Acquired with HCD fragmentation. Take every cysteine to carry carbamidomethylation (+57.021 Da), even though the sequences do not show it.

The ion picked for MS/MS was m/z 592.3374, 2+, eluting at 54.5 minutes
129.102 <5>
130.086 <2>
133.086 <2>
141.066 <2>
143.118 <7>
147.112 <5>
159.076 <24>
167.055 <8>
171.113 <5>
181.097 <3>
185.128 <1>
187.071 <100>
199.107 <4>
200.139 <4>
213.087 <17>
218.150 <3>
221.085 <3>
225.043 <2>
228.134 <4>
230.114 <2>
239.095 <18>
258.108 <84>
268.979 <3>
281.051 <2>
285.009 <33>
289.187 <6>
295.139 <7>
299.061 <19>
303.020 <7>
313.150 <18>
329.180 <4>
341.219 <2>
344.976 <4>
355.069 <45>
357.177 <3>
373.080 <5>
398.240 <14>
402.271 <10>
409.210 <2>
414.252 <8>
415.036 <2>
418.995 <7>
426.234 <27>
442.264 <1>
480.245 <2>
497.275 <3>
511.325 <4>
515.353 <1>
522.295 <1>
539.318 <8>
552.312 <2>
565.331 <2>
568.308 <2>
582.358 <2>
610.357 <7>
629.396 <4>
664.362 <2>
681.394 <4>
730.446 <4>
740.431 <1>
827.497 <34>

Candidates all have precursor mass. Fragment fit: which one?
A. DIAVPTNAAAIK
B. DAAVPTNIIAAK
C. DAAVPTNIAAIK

The peptide is DAAVPTNIIAAK (B). Number of matched b and y ions: 2 for A, 12 for B and 10 for C.

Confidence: secure, 99%
What each peak is: y1 (147.112); y2 (218.150); y3 (289.187); y4 (402.271); y5 (515.353); y6 (629.396); y7 (730.446); y8 (827.497); y8++ (414.252); b2 (187.071); b3 (258.108); b4 (357.177); y1-H2O (129.102); y1-NH3 (130.086); y2-H2O (200.139); a2 (159.076); a3 (230.114); a4 (329.180); int AV-CO (143.118); int AV (171.113); int PT-H2O (181.097); int IA (185.128); int PT (199.107); int NI (228.134); int PTN-H2O (295.139); int PTN (313.150); int NII (341.219); int PTNI (426.234); int TNII (442.264); int PTNII (539.318); int PTNIIA (610.357)